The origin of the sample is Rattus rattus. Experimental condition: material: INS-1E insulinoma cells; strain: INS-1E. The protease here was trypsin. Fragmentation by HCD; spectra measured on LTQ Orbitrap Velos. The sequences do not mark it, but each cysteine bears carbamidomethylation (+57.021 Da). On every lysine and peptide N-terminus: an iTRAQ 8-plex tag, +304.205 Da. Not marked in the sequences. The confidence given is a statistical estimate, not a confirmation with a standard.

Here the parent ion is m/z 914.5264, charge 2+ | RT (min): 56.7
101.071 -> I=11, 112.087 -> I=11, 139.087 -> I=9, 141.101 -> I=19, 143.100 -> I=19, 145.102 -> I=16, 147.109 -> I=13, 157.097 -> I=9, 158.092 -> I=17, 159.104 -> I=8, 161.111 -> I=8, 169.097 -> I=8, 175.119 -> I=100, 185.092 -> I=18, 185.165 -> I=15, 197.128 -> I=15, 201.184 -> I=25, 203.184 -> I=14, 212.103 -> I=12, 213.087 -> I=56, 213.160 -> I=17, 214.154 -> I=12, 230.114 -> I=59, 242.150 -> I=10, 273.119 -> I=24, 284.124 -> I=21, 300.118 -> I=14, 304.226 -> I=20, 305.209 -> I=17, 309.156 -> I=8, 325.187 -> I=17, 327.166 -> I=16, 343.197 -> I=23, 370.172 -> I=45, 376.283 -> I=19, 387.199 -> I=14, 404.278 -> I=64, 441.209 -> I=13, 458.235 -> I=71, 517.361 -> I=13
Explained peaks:
| m/z | ion |
|---|---|
| 175.119 | y1 |
| 458.235 | y4 |
| 404.278 | b1 |
| 230.114 | TQ internal |
| 213.087 | PD internal |
| 370.172 | y3-NH3 |
| 273.119 | y2-NH3 |
| 343.197 | LTQ internal |
| 284.124 | PDA internal |
| 141.101 | AP-CO internal |
| 376.283 | a1 |
| 185.092 | SP internal |
| 213.160 | LV internal |
| 325.187 | LTQ-H2O internal |
| 158.092 | y1-NH3 |
| 305.209 | tag ion |
| 185.165 | LV-CO internal |
| 387.199 | y3 |
| 300.118 | SPD internal |
| 441.209 | y4-NH3 |
| 517.361 | b2 |
| 212.103 | TQ-H2O internal |
| 214.154 | QL-CO internal |
| 101.071 | imm Q |
| 112.087 | imm R-NH3 |
| 242.150 | QL internal |
| 157.097 | SP-CO internal |
| 169.097 | AP internal |
Interpretation: VLTQLVLSPDAPDR
Est. probability: 90%
Other possibilities: none
Modified residues: only the fixed ones
Elemental formula: C74[13C]7H138N21[15N]O25
Mass error: -1.4 ppm
Share of listed intensity explained: 81%
Backbone bonds with an ion: 5 of 13
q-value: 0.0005
Source protein: RNA polymerase II subunit A C-terminal domain phosphatase (Ctdp1, A0A0G2K0J7)